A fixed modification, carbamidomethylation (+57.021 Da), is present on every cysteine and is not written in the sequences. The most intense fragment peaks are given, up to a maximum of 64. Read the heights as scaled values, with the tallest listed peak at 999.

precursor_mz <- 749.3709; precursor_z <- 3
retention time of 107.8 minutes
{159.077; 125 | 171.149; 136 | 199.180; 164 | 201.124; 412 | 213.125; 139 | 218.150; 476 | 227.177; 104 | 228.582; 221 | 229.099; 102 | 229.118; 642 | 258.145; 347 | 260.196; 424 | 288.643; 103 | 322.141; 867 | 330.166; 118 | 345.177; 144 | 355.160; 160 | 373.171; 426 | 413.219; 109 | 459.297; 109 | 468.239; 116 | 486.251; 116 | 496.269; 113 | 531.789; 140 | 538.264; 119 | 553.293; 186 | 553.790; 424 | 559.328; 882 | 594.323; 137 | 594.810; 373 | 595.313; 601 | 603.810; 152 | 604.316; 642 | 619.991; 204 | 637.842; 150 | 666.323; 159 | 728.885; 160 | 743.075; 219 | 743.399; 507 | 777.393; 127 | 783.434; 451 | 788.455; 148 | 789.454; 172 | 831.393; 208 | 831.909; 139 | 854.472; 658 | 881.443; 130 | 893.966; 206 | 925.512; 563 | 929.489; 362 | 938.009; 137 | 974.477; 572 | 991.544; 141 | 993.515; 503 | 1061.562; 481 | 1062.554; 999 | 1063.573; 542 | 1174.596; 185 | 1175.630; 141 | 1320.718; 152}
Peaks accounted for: 218.15 -> y2 +AK, 559.33 -> y5 +PMI, 974.48 -> y8 +HYD, 1174.60 -> y10 +SI, 831.39 -> y15^2, 229.12 -> b2 +ID, 330.17 -> b3 +T, 486.25 -> b5 +GV, 201.12 -> a2, 258.15 -> int(TGV), 373.17 -> int(DTGV), 413.22 -> int(PMIA)
Assignment: IDTGVVSGDEVSIHYDPMIAK (90%)
Modified residues: none
Formula: C98H156N24O34S
Precursor mass error: -1.2 ppm
Explained intensity: 25%
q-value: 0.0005
Source protein: Methylcrotonoyl-CoA carboxylase subunit alpha, mitochondrial (mccc-1, O45430)
Organism: Caenorhabditis elegans
Observed mass: 2245.091 Da

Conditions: Sample origin: Caenorhabditis elegans. Young adult worms sonicated in PTS buffer; biotinylated proteins enriched on streptavidin agarose; reduced, alkylated, trypsin digested, detergent removed, C18 desalted. The peptides come from proteins digested with trypsin. Tandem mass spectra were obtained on Q Exactive HF by means of HCD fragmentation.